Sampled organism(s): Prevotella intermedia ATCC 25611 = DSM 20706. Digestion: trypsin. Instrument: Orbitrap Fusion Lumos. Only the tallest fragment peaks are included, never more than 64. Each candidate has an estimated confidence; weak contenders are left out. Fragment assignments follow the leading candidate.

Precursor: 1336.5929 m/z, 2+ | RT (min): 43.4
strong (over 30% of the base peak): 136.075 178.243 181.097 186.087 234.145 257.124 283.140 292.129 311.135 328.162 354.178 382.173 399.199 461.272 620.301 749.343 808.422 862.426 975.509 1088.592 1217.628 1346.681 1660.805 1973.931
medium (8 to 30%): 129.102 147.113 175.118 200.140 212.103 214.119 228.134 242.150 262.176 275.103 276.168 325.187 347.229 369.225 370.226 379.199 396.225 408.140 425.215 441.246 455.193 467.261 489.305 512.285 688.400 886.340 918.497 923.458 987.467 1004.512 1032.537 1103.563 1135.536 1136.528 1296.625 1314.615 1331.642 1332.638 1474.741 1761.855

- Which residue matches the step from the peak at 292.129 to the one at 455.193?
  gap=163.064; residue=tyrosine (Y); residue mass=163.063

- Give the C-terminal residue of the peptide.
  Arginine (R)

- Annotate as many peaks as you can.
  [(175.118, "y1 +R"), (276.168, "y2 +T"), (620.301, "y5 +NTE"), (749.343, "y6 +E"), (862.426, "y7 +I"), (975.509, "y8 +L"), (1088.592, "y9 +I"), (1217.628, "y10 +E"), (1346.681, "y11 +E"), (1474.741, "y12 +Q"), (1660.805, "y14 +GE"), (1761.855, "y15 +T"), (1973.931, "y17 +PD"), (987.467, "y17++"), (292.129, "b2 +YQ"), (455.193, "b3 +Y"), (275.103, "b2-NH3"), (408.140, "int YED"), (136.075, "imm Y")]

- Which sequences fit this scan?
  YQYEDPDTGEQEEILIENTETR - 0.99

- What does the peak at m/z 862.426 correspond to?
  Ion y7 is the peak at m/z 862.426: the last 7 residues (IENTETR), charge 1+.